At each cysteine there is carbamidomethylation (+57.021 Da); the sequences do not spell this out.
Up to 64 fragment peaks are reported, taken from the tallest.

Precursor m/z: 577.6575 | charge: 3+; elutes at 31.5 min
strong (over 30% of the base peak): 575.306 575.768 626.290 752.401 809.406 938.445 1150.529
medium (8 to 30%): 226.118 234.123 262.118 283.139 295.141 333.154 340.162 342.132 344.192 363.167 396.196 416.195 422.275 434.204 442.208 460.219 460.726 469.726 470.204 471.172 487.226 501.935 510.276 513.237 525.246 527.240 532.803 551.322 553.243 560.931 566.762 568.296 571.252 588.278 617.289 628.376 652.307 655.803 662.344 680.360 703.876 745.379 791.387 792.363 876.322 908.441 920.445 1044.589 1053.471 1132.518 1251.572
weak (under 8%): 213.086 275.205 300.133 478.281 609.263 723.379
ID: VKPGAFSPGRPTEFLK [60%]; alternatively something unlisted [40%]
Fragment matches:
344.19	b7++
501.94	y14+++
703.88	y13++
752.40	y14++
1044.59	y9

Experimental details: Sampled organism(s): Arabidopsis thaliana. Recorded for this sample: extract: IgG bead affinity purification, in-gel tryptic digest. Protease for the digest: trypsin. What were the spectra measured on? maXis.